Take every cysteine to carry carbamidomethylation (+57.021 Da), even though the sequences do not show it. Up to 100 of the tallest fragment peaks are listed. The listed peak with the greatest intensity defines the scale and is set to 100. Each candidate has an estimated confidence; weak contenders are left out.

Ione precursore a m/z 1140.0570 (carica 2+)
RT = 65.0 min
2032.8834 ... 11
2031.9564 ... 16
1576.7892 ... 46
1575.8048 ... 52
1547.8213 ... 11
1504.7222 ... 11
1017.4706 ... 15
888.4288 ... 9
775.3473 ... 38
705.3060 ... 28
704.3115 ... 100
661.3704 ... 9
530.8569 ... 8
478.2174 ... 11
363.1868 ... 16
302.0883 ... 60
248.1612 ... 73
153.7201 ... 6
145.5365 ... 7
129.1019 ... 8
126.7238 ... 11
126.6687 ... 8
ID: RYEIVNGTTEVELAPEDDTK (very likely)
Modifications: none
Precursor mass error: +1.3 ppm
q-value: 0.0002
Observed mass: 2278.099 Da
Order taken from the database: R1-V5, G7-V11, P15-E16, T19-K20
Ion assignments: 129.1019 y1-H2O, 248.1612 y2, 363.1868 y3, 478.2174 y4, 661.3704 b5, 704.3115 y6, 775.3473 y7, 888.4288 y8, 1017.4706 y9, 1504.7222 y14, 1575.8048 b14, 2031.9564 b18

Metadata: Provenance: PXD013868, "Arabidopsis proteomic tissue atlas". The material is from Arabidopsis thaliana. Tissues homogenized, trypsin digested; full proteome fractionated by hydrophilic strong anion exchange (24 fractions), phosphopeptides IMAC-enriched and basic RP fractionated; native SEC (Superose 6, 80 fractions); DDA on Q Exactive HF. Recorded for this sample: strain: Columbia-0; genotype: wild type. Proteolysis: trypsin. Fragmentation: HCD; instrument: Q Exactive HF.